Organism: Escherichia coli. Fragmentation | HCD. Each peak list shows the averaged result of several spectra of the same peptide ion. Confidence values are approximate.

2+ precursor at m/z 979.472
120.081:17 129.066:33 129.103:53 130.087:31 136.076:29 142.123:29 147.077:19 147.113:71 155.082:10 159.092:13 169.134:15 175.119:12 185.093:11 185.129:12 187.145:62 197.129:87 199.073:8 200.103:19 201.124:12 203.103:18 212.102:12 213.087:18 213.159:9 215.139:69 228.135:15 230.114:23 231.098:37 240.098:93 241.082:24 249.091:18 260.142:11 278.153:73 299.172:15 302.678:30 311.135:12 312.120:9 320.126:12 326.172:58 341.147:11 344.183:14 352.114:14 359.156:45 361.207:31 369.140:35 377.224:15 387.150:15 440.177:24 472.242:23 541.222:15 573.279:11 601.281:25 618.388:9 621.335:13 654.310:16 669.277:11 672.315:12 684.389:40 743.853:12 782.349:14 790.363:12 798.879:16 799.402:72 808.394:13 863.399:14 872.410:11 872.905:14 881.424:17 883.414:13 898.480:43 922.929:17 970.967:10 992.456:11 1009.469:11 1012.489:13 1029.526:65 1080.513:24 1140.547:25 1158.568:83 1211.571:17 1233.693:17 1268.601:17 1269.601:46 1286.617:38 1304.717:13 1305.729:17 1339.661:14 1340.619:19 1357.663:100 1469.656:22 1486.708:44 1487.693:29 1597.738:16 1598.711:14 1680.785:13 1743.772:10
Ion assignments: 147.113: y1 +K; 278.153: y2 +M; 377.224: y3 +V; 684.389: y5 +H[+57.0215]L; 799.402: y6 +D; 898.480: y7 +V; 1029.526: y8 +M; 1158.568: y9 +E; 1286.617: y10 +Q; 1357.663: y11 +A; 1486.708: y12 +E; 743.853: y12²⁺; 872.410: y14²⁺ +EQ; 922.929: y15²⁺ +T; 215.139: b2 +IT; 344.183: b3 +E; 472.242: b4 +Q; 601.281: b5 +E; 672.315: b6 +A; 1680.785: b14; 129.103: y1-H2O; 130.087: y1-NH3; 260.142: y2-H2O; 1012.489: y8-NH3; 1140.547: y9-H2O; 1268.601: y10-H2O; 1269.601: y10-NH3; 1339.661: y11-H2O; 1340.619: y11-NH3; 1469.656: y12-NH3; 1597.738: y13-NH3; 798.879: y13-H2O²⁺; 863.399: y14-H2O²⁺; 197.129: b2-H2O; 326.172: b3-H2O; 654.310: b6-H2O; 187.145: a2; 970.967: p-NH3²⁺; 200.103: int AQ; 203.103: int TE-CO; 213.087: int TE-H2O; 213.159: int LV; 231.098: int TE; 341.147: int TEQ-H2O; 359.156: int TEQ; 369.140: int EQE-H2O; 387.150: int EQE; 872.905: y14²⁺ isotope; 1487.693: y12 isotope
Peptide: ITEQEAQEMVDH[+57.0215]LVMK
Probability correct: 99%
Other contenders: none
Mods: carbamidomethylation on H12 | Elemental formula: C82H136N22O29S2 | Calculated mass: 1956.9285 Da | Cleavages seen: 14 of 15 | Protein's organism: Escherichia coli